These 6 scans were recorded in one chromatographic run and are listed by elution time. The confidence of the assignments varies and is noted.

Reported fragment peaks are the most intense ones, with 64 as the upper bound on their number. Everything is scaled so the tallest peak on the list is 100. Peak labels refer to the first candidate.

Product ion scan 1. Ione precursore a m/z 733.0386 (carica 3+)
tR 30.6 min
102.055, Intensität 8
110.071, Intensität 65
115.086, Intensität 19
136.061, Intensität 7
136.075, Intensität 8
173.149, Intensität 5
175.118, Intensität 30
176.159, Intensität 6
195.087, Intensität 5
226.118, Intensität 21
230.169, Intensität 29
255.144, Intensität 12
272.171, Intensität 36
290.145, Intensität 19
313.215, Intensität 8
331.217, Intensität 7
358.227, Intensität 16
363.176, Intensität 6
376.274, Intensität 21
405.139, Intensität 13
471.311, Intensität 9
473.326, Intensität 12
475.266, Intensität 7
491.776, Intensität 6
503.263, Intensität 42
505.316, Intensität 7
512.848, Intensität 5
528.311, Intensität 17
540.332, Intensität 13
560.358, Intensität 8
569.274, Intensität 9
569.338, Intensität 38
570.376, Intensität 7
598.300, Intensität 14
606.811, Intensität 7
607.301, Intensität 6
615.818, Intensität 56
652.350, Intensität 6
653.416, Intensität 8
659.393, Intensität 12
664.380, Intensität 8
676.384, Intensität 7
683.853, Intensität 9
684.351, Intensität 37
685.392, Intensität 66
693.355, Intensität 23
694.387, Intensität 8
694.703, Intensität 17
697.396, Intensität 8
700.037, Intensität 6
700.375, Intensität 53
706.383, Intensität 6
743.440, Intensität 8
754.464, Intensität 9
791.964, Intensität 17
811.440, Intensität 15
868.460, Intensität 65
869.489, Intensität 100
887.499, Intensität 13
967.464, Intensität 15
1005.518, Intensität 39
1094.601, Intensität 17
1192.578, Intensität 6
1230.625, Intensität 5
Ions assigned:
- 175.118: y(1) +R
- 272.171: y(2) +P
- 569.338: y(5) +PTV
- 697.396: y(6) +Q
- 811.440: y(7) +N
- 868.460: y(8) +G
- 1005.518: y(9) +H
- 503.263: y(9)++
- 1230.625: y(11) +PQ
- 615.818: y(11)++
- 358.227: b(1) +(+229.16)-Q
- 471.311: b(2) +L
- 967.464: b(6)
- 1192.578: b(8) +PQ
- 255.144: y(2)-NH3
- 606.811: y(11)-H2O++
- 607.301: y(11)-NH3++
- 540.332: b(3)-H3PO4
- 653.416: b(4)-H3PO4
- 754.464: b(5)-H3PO4
- 869.489: b(6)-H3PO4
- 1094.601: b(8)-H3PO4
- 700.375: precursor-H3PO4+++
- 195.087: internal HG
- 226.118: internal PQ
- 363.176: internal PQH
- 110.071: H immonium
- 230.169: cleaved tag
Candidate: (+229.16)-QLS(+79.97)LTDPQHGNQPTVPR
Probability correct: 0.95
Calculated mass: 2196.0891 Da
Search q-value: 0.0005
Species: Danio rerio
Order not fixed by the main ion series: S3-D6, P7-Q8, P13-V15

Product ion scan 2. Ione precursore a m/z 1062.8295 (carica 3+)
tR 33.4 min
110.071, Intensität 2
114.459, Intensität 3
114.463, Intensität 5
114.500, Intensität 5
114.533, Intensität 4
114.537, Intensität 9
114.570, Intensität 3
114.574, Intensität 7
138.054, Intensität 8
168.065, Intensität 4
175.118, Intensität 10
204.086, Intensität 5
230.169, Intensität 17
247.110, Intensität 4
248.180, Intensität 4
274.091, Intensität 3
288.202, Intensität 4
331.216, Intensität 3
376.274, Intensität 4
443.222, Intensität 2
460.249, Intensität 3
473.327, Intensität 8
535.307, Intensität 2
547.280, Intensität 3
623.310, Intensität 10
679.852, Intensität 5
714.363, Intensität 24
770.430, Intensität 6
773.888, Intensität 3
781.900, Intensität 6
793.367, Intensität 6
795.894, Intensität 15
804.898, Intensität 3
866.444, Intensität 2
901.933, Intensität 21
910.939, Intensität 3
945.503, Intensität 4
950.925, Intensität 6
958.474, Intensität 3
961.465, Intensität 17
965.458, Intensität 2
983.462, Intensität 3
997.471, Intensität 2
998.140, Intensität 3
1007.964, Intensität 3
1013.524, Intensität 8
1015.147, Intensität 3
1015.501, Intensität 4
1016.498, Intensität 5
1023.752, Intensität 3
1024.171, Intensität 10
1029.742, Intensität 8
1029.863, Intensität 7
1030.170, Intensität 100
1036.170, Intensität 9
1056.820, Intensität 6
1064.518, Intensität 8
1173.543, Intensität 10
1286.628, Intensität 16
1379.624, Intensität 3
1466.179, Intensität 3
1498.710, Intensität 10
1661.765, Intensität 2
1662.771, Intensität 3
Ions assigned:
- 175.118: y(1) +R
- 460.249: y(4) +PTS
- 547.280: y(5) +S
- 1173.543: y(11)
- 1286.628: y(12) +L
- 1498.710: y(14) +PD
- 1661.765: y(15) +Y
- 331.216: b(1) +(+229.16)-T
- 793.367: b(5)
- 961.465: b(7) +PA
- 623.310: b(9)++ +QR
- 679.852: b(10)++ +L
- 950.925: b(14)++
- 443.222: y(4)-NH3
- 714.363: b(11)-H3PO4++
- 795.894: b(12)-H3PO4++
- 901.933: b(14)-H3PO4++
- 958.474: b(15)-H3PO4++
- 1064.518: b(17)-H3PO4++
- 1030.170: precursor-H3PO4+++
- 1056.820: precursor-H2O+++
- 230.169: cleaved tag
- 1662.771: y(15) isotope
Candidate: (+229.16)-TNC(+57.02)TSPAQRLS(+79.97)YPDLPDANQTSPTSR
Probability correct: 0.99
Calculated mass: 3185.4652 Da
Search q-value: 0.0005
Species: Danio rerio
Order not fixed by the main ion series: N2-S5, P6-A7, Q8-R9, P13-D14, P16-T21, P23-S25

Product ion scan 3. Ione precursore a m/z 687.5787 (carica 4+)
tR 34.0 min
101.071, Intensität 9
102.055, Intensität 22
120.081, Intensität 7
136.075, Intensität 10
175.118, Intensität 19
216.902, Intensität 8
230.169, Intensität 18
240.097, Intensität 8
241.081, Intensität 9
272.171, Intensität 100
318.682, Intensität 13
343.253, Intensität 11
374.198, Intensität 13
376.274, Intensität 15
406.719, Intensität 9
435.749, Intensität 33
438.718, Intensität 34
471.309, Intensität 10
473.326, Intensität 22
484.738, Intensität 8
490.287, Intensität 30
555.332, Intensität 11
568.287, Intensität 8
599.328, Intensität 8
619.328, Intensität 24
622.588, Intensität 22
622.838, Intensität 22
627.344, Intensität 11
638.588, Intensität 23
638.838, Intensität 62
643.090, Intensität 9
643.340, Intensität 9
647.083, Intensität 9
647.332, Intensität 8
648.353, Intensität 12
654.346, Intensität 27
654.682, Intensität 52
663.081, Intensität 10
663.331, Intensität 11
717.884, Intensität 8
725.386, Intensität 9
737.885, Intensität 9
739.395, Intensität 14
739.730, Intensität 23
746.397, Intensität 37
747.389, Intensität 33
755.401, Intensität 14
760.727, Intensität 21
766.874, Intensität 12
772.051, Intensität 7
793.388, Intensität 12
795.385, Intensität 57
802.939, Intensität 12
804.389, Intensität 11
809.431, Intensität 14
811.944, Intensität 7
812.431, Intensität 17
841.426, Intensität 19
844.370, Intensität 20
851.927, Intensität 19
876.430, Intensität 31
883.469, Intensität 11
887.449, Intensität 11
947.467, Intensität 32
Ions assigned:
- 175.118: y(1) +R
- 272.171: y(2) +P
- 484.738: y(7)++
- 844.370: y(15)++
- 343.253: b(1) +(+229.16)-L
- 490.287: b(2) +M(+15.99)
- 619.328: b(3) +E
- 747.389: b(4) +Q
- 876.430: b(5) +E
- 947.467: b(6) +A
- 435.749: y(7)-H3PO4++
- 766.874: y(14)-H3PO4++
- 795.385: y(15)-H3PO4++
- 851.927: y(16)-H3PO4++
- 887.449: y(17)-H3PO4++
- 555.332: b(3)-CH4SO
- 812.431: b(5)-CH4SO
- 883.469: b(6)-CH4SO
- 841.426: b(15)-H3PO4++
- 663.081: precursor-H3PO4++++
- 101.071: Q immonium
- 102.055: E immonium
- 136.075: Y immonium
- 230.169: cleaved tag
- 663.331: precursor-H3PO4++++ isotope
Candidate: (+229.16)-LM(+15.99)EQEALGGAGRPGS(+79.97)PYRLS(+79.97)PR
Probability correct: 0.99
Calculated mass: 2746.2866 Da
Species: Danio rerio
Order not fixed by the main ion series: G8-S15, P16-S20

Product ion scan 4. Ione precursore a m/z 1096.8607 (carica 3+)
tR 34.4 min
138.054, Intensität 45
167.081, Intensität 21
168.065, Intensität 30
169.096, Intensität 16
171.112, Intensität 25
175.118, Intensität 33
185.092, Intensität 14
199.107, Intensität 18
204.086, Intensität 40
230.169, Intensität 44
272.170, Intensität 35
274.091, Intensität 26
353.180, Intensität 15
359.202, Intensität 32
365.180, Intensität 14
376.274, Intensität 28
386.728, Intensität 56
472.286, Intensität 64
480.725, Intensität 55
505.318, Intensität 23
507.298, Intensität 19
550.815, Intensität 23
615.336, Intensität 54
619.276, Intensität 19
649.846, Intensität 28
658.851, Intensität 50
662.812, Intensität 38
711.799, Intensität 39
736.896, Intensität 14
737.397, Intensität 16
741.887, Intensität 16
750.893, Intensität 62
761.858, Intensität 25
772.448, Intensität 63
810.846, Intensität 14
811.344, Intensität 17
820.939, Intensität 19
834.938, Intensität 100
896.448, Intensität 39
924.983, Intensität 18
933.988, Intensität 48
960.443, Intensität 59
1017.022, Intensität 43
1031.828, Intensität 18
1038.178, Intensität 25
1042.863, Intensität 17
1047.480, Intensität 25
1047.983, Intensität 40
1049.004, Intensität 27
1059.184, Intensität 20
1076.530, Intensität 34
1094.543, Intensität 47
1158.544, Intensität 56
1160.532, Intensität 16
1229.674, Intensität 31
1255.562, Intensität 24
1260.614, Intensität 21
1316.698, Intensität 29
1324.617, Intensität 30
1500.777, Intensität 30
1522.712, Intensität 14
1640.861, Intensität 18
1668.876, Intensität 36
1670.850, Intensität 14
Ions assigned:
- 175.118: y(1) +R
- 272.170: y(2) +P
- 359.202: y(3) +S
- 472.286: y(4) +I
- 960.443: y(8)
- 480.725: y(8)++
- 1158.544: y(10) +PT
- 711.799: y(12)++ +PS(+79.97)
- 810.846: y(14)++ +PT
- 772.448: b(5)
- 386.728: b(5)++
- 507.298: b(7)++ +QL
- 550.815: b(8)++ +S
- 1229.674: b(9) +E
- 615.336: b(9)++
- 1316.698: b(10) +S
- 658.851: b(10)++
- 1500.777: b(12) +PS
- 750.893: b(12)++
- 1668.876: b(14) +PA
- 834.938: b(14)++
- 933.988: b(16)++ +PT
- 896.448: y(8)-CH4SO
- 1094.543: y(10)-CH4SO
- 1324.617: y(12)-H3PO4
- 662.812: y(12)-H3PO4++
- 1522.712: y(14)-H3PO4
- 761.858: y(14)-H3PO4++
- 649.846: b(10)-H2O++
- 741.887: b(12)-H2O++
- 924.983: b(16)-H2O++
- 1017.022: b(18)-H3PO4++
- 167.081: internal SP-H2O
- 169.096: internal PA
- 171.112: internal PT-CO
- 185.092: internal SP
- 199.107: internal PT
- 353.180: internal PSPA
- 230.169: cleaved tag
- 811.344: y(14)++ isotope
Candidate: (+229.16)-RGTLDQLSESPSPAPTPS(+79.97)PTPM(+15.99)EDISPR
Probability correct: 0.98
Calculated mass: 3287.5584 Da
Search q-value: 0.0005
Species: Danio rerio
Order not fixed by the main ion series: R1-D5, Q6-L7, P11-S12, P13-A14, P15-T16, P17-S18, P19-T20, P21-D24

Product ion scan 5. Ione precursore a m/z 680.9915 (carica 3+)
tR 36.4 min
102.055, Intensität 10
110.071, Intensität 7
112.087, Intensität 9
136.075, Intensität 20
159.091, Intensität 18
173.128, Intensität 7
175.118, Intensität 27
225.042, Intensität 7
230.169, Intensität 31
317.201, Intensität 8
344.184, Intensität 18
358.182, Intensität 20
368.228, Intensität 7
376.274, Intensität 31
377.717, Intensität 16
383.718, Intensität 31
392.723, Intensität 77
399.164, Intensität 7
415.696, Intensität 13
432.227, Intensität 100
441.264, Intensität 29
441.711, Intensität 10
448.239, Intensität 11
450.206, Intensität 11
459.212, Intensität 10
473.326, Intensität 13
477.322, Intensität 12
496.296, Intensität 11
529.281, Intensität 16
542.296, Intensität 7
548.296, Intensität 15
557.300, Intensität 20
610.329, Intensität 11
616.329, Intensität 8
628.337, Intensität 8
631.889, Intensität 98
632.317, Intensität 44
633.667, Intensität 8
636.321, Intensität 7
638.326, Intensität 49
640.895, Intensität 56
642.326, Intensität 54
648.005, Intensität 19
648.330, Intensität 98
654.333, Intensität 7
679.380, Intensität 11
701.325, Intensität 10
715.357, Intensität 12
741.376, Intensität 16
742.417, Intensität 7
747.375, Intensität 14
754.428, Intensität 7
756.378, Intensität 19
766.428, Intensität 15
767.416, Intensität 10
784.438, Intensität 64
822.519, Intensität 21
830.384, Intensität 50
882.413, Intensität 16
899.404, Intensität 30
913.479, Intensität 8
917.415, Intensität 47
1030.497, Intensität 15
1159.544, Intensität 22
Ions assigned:
- 175.118: y(1) +R
- 882.413: y(7)
- 441.711: y(7)++
- 317.201: b(1) +(+229.16)-S
- 432.227: b(2) +D
- 529.281: b(3) +P
- 715.357: b(4) +W
- 830.384: b(5) +D
- 917.415: b(6) +S
- 1030.497: b(7) +L
- 1159.544: b(8) +E
- 784.438: y(7)-H3PO4
- 392.723: y(7)-H3PO4++
- 913.479: y(8)-H3PO4
- 557.300: y(10)-H3PO4++
- 756.378: y(13)-H3PO4++
- 899.404: b(6)-H2O
- 648.330: precursor-H3PO4+++
- 399.164: internal DPW
- 102.055: E immonium
- 112.087: R-NH3 immonium
- 159.091: W immonium
- 230.169: cleaved tag
Candidate: (+229.16)-SDPWDSLEPSSS(+79.97)IRR
Probability correct: 0.35
Runners-up: (+229.16)-SDPWDSLEPSS(+79.97)SIRR [0.30]; (+229.16)-SDPWDSLEPS(+79.97)SSIRR [0.30]
Species: Danio rerio

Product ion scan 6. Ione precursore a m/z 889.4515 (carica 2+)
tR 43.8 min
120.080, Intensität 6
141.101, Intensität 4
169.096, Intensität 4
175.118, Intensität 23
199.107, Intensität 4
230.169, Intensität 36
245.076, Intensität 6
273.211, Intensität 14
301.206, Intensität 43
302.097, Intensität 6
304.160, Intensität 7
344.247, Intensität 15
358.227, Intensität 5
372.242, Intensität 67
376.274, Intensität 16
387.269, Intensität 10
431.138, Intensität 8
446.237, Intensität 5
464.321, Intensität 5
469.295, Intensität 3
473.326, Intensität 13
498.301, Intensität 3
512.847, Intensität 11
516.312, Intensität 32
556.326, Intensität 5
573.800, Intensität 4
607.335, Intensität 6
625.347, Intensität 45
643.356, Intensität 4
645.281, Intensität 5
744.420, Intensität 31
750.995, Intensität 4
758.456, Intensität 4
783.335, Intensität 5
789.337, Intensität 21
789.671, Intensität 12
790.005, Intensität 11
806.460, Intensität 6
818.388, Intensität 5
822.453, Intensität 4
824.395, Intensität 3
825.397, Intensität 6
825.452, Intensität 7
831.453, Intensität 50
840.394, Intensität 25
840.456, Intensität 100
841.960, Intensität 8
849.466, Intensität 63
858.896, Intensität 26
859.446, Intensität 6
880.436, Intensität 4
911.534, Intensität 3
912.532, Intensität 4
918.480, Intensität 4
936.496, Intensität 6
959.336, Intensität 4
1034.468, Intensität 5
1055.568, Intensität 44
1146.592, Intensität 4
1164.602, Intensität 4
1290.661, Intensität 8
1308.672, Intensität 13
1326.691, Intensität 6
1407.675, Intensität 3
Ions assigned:
- 175.118: y(1) +R
- 387.269: y(3) +LV
- 516.312: y(4) +E
- 744.420: y(6) +ID
- 859.446: y(7) +D
- 1055.568: y(9) +PV
- 301.206: b(1) +(+229.16)-A
- 372.242: b(2) +A
- 469.295: b(3) +P
- 556.326: b(4) +S
- 1034.468: b(8)
- 498.301: y(4)-H2O
- 1308.672: y(12)-H3PO4
- 625.347: b(5)-H3PO4
- 936.496: b(8)-H3PO4
- 1164.602: b(10)-H3PO4
- 273.211: a(1)
- 344.247: a(2)
- 840.456: precursor-H3PO4++
- 880.436: precursor-H2O++
- 141.101: internal AP-CO
- 169.096: internal AP
- 245.076: internal DE
- 230.169: cleaved tag
Candidate: (+229.16)-AAPSS(+79.97)PVDIDELVR
Probability correct: 0.99
Calculated mass: 1776.8862 Da
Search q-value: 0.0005
Species: Danio rerio
Order not fixed by the main ion series: P6-V7, I9-D10, L12-V13

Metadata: The analysed material came from Danio rerio. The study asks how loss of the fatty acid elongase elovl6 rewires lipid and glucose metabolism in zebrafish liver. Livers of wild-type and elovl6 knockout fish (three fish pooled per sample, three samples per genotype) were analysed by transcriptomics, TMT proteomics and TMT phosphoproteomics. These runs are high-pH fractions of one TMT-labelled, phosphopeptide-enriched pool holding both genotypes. Sample conditions: material: liver; extract: IMAC phosphopeptide enrichment; tmt mix: wild type and elovl6 knockout livers. Digestion of the proteins employed trypsin. Measured on Q Exactive Plus (HCD).